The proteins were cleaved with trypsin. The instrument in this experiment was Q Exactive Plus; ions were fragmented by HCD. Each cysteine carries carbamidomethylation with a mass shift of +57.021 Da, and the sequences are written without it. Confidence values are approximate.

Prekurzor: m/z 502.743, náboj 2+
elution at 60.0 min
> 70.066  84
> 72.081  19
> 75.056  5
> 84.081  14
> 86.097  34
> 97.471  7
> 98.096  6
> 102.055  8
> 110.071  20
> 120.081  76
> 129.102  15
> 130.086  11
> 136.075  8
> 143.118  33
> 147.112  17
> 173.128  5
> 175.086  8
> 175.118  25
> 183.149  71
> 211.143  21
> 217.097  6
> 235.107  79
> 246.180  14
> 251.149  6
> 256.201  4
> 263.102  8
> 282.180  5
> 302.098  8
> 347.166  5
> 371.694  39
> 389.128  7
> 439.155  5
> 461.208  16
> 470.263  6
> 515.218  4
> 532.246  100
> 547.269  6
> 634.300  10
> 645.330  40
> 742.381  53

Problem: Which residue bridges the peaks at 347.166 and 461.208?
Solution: Measured gap 114.042 versus residue mass 114.043: a match to asparagine (N).

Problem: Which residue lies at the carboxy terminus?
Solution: Arginine [R].

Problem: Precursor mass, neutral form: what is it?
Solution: 1003.471 Da, obtained as 2 × (m/z − 1.00728).

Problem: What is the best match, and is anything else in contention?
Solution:
  DFPIANGDR (0.99)

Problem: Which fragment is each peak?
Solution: 175.118 [y1], 347.166 [y3], 461.208 [y4], 532.246 [y5], 645.330 [y6], 742.381 [y7], 371.694 [y7^2], 263.102 [b2], 515.218 [y5-17], 235.107 [a2], 183.149 [int PI-28], 211.143 [int PI], 282.180 [int PIA], 70.066 [imm. P], 86.097 [imm. L/I], 120.081 [imm. F]

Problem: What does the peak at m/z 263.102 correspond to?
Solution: m/z 263.102 is b2: the first 2 residues (DF), charge 1+.